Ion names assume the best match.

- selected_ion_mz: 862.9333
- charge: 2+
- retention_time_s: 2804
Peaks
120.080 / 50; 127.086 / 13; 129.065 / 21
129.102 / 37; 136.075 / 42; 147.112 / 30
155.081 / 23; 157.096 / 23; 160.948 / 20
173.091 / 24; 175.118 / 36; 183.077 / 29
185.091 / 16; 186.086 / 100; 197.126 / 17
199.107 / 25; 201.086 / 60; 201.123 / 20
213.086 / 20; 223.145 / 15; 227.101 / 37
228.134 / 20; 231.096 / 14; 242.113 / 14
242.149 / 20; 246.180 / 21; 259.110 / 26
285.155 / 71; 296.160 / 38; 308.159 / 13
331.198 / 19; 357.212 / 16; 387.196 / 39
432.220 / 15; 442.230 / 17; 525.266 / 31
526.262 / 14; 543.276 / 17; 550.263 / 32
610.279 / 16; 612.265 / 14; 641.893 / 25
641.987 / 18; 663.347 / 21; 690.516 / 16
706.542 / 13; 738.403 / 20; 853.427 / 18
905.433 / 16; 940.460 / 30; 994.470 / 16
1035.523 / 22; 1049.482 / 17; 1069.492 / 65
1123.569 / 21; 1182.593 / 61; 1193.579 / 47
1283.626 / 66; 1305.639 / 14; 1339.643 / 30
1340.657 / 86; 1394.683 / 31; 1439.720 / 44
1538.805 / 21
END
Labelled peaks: y1-H2O 129.102, immonium Y 136.075, y1 147.112, a2 173.091, b2-H2O 183.077, b2 201.086, y2 246.180, b3-H2O 296.160, y3-H2O 357.212, b4 442.230, b5-H2O 525.266, b5 543.276, y6 738.403, y7 853.427, y8 940.460, y9 1069.492, y10 1182.593, y11 1283.626, y12-NH3 1394.683
First choice: [+26.0157]-SSLQTLESDVYTEVK - fairly high
Modifications: an acetaldehyde adduct on the N-terminus
Precursor error: +0.3 ppm
Matched intensity: 35%
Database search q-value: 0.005
Measured neutral mass: 1723.852 Da
Stretches of unproven order: S1-S2, L3-Q4, V10-E13

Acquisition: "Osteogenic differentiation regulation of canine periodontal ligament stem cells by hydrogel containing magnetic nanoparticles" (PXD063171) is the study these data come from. Species of origin: Canis lupus lupus. Digestion: trypsin. Run on Q Exactive.